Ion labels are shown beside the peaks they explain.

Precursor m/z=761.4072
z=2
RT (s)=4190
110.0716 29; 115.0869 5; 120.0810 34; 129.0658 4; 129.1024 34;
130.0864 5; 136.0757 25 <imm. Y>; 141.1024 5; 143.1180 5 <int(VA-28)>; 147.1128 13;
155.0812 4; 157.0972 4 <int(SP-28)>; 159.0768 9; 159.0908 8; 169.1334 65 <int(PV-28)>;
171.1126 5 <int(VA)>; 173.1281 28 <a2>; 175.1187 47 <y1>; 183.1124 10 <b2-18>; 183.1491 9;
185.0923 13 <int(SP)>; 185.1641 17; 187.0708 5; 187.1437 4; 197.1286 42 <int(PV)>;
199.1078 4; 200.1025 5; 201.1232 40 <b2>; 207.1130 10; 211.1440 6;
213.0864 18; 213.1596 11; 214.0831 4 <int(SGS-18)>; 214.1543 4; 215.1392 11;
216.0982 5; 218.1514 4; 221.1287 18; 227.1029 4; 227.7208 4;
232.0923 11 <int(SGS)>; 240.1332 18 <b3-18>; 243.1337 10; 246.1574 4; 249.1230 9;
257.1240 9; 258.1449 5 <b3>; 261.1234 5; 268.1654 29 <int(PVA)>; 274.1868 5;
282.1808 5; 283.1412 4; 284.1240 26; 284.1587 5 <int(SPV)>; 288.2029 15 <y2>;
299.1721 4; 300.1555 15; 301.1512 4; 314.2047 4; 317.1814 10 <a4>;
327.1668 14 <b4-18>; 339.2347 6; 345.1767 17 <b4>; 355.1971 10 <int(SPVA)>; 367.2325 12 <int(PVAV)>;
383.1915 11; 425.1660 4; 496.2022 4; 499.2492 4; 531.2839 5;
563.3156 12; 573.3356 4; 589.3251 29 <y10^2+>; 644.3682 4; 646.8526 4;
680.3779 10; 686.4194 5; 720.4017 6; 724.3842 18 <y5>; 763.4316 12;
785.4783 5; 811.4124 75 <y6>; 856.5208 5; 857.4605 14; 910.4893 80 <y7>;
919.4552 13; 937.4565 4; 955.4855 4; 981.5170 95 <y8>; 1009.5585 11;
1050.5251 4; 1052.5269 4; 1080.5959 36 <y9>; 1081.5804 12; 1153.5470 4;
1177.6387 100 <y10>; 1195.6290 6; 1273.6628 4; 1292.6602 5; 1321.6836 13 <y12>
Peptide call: LSGSPVAVSC(cam)LYLR
Probability correct: 99%
Other contenders: none
Molecular formula: C67H112N18O20S | Share of listed intensity explained: 60% | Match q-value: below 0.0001 | From protein: Molybdopterin-binding domain protein (MXAN_3437, Q1D6T9) | Organism: Myxococcus xanthus

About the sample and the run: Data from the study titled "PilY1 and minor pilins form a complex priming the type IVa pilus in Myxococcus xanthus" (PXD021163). The sample was prepared from Myxococcus xanthus DK 1622. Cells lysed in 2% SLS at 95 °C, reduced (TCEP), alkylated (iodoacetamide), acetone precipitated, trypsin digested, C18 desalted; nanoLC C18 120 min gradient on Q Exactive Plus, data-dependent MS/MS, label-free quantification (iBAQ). Experimental condition: strain: DK1622 derivative. Digestion was done with trypsin.